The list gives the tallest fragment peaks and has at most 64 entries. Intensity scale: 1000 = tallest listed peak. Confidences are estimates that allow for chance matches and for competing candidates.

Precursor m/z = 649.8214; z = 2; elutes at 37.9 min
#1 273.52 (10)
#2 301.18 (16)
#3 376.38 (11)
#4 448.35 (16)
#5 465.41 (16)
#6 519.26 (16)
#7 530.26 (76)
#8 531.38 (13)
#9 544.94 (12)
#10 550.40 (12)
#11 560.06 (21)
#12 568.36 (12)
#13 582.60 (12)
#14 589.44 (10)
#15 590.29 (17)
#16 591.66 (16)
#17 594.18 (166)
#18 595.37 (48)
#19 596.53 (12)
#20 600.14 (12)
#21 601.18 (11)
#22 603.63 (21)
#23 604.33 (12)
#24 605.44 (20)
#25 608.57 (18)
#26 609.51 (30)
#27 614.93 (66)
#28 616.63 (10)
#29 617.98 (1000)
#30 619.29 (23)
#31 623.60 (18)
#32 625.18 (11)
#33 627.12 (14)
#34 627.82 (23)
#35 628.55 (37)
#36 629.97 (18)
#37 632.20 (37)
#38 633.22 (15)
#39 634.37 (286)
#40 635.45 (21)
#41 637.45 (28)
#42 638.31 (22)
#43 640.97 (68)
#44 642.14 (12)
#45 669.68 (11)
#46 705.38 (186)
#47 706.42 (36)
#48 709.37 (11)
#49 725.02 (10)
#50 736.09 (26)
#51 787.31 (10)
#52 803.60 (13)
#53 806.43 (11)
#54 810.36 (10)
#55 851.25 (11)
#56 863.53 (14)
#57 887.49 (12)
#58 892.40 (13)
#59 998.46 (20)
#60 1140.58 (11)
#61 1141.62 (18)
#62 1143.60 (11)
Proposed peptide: [TMT6plex]-AFAADTGM[Oxidation]NR (99%)
Mods: a TMT 6/10/11-plex tag on the N-terminus and oxidation on M8
Formula: C51[13C]4H88N15[15N]O18S
Monoisotopic mass: 1297.6288 Da
Explained intensity: 18%
Backbone bonds with an ion: 1 of 9
Species: Mus musculus
Neutral mass: 1297.628 Da
Ion assignments:
705.38,b5+
594.18,y5+
640.97,prec-H2O++
595.37,y5+ 13C
706.42,b5+ 13C

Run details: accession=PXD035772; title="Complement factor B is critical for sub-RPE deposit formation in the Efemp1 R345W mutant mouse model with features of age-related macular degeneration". The sample comes from Mus musculus. The digestion used trypsin. Spectra were recorded on Orbitrap Fusion Lumos using CID fragmentation. Fragments were measured at unit resolution, so match them within 0.5 m/z.